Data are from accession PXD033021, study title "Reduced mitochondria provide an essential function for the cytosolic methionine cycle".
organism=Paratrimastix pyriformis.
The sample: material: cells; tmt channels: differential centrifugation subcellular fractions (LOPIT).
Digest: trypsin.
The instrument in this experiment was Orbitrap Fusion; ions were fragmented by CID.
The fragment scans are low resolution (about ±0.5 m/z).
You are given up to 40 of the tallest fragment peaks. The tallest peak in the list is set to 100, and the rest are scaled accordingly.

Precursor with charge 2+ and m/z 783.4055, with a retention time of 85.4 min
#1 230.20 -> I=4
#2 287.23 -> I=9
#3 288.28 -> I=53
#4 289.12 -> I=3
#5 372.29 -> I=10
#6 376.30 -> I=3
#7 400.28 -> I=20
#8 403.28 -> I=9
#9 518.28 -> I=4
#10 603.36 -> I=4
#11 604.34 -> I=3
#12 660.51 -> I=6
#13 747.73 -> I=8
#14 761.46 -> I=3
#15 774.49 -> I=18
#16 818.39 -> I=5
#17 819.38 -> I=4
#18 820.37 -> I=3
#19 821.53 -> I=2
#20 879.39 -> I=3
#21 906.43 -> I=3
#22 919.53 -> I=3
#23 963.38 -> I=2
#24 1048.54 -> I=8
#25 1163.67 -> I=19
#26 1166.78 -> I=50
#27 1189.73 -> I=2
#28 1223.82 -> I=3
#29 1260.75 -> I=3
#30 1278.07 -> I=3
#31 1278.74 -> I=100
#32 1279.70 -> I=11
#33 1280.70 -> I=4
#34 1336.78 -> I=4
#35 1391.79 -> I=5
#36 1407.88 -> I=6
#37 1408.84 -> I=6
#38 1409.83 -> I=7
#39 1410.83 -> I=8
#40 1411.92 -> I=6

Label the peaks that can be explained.
b1+ at 287.23; y2+ at 288.28; a2+ at 372.29; b2+ at 400.28; y3+ at 403.28; y4+ at 518.28; b4+ at 660.51; b5+ at 747.73; p-H2O++ at 774.49; b6+ at 818.39; y8+ at 906.43; b7+ at 919.53; b8+ at 1048.54; b9+ at 1163.67; y10+ at 1166.78; b10-H2O+ at 1260.75; b10+ at 1278.74; b11+ at 1391.79

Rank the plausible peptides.
- (tmt)-GLPYSATEDDIR (confidence 99%)

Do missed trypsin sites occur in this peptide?
Count: 0.